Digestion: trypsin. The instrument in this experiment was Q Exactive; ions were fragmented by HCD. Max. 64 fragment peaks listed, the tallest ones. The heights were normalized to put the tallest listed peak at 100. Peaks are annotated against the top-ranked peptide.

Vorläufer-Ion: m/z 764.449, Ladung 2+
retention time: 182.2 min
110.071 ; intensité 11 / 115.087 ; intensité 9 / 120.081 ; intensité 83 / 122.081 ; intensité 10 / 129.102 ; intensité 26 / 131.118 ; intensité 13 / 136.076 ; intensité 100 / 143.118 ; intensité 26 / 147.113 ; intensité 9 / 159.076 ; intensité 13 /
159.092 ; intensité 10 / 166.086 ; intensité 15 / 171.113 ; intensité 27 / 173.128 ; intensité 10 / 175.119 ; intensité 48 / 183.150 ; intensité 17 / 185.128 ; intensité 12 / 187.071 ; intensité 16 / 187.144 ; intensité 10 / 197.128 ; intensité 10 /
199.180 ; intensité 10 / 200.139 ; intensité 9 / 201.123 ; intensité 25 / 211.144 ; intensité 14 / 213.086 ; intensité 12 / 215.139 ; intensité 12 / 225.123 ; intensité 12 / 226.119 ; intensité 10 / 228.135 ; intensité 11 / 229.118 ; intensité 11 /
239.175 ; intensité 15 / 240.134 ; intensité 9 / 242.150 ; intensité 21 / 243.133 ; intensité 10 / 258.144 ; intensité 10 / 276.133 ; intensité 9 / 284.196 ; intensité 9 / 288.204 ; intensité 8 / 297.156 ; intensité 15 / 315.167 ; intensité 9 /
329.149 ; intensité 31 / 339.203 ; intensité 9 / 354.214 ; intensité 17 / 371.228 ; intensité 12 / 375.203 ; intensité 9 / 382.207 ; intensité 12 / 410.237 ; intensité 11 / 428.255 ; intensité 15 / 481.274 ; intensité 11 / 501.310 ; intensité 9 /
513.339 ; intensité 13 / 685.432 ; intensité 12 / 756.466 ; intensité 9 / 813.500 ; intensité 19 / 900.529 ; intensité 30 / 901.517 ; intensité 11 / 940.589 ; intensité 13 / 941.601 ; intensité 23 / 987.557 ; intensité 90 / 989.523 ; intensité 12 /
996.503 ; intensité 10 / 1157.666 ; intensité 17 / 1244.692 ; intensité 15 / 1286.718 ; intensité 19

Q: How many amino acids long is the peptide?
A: Its length is 17 residues.

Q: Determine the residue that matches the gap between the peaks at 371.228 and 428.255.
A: The gap is 57.027, which matches glycine (G), residue mass 57.021.

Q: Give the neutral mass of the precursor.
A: The calculation (m/z − 1.00728) × 2 returns 1526.883 Da.

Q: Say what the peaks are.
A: 175.119 [y1]; 288.204 [y2]; 501.310 [y5]; 685.432 [y7]; 756.466 [y8]; 813.500 [y9]; 900.529 [y10]; 987.557 [y11]; 1157.666 [y13]; 1244.692 [y14]; 171.113 [b2]; 284.196 [b3]; 371.228 [b4]; 428.255 [b5]; 410.237 [b5-H2O]; 143.118 [a2]; 240.134 [int. LSG-H2O]; 258.144 [int. LSG]

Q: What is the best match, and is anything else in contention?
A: GLLSGISSGAALAAAIR
Match confidence: near certain

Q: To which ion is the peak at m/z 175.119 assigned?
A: m/z 175.119 is assigned as y1, that is, the last residue (R), charge 1+.